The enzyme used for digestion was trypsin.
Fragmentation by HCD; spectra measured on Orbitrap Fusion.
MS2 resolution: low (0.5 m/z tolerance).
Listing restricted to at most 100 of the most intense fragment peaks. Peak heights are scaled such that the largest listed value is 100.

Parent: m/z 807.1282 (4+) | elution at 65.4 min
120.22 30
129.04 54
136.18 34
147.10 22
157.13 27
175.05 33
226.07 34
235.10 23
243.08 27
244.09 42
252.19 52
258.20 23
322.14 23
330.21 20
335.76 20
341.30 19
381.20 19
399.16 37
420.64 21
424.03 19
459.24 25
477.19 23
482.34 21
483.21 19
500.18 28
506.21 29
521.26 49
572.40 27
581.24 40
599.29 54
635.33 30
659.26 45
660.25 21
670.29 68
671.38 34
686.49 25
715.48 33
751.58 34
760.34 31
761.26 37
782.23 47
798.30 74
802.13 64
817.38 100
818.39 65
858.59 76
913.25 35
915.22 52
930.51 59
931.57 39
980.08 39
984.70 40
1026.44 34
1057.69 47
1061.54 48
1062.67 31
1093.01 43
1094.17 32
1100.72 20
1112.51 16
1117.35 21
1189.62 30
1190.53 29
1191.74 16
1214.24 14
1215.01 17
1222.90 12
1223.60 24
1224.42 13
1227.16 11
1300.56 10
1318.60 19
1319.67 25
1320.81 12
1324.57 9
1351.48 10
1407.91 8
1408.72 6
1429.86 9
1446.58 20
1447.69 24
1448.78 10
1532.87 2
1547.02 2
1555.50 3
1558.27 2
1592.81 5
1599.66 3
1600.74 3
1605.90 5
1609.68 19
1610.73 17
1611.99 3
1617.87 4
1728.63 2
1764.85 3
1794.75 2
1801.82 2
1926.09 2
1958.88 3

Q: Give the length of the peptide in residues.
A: Peptide length = 27 residues.

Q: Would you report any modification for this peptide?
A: None to report.

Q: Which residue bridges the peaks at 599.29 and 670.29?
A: For a gap of 71.00, the match is alanine (A), with residue mass 71.04.

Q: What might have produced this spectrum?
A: NHFTVAQNEAFDNQYQEQMLGTSLHFR
ID confidence: 0.99
Other candidates: -

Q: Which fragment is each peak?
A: [(175.05, "y1"), (322.14, "y2"), (459.24, "y3"), (572.40, "y4"), (659.26, "y5"), (330.21, "y5 2+"), (760.34, "y6"), (817.38, "y7"), (930.51, "y8"), (1061.54, "y9"), (1189.62, "y10"), (1318.60, "y11"), (1446.58, "y12"), (1609.68, "y13"), (1057.69, "y17 2+"), (1093.01, "y18 2+"), (1215.01, "y20 2+"), (252.19, "b2"), (399.16, "b3"), (500.18, "b4"), (599.29, "b5"), (670.29, "b6"), (335.76, "b6 2+"), (798.30, "b7"), (521.26, "b9 2+"), (1112.51, "b10"), (157.13, "y1-H2O"), (1300.56, "y11-H2O"), (1592.81, "y13-NH3"), (235.10, "b2-NH3"), (381.20, "b3-H2O"), (581.24, "b5-H2O"), (1599.66, "b14-NH3"), (120.22, "immonium F"), (136.18, "immonium Y"), (660.25, "y5 isotope"), (671.38, "b6 isotope"), (818.39, "y7 isotope"), (931.57, "y8 isotope"), (1062.67, "y9 isotope"), (1600.74, "b14-NH3 isotope"), (1610.73, "y13 isotope")]

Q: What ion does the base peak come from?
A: Identity of m/z 817.38: y7 - the last 7 residues (GTSLHFR), charge 1+.

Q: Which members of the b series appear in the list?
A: b2, b3, b4, b5, b6, b7, b9 and b10.

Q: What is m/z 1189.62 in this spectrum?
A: m/z 1189.62 = y10; the last 10 residues (QMLGTSLHFR), charge 1+.

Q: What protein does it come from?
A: Sulfotransferase (MGC85017, Q5EAW0), residues 274 to 300.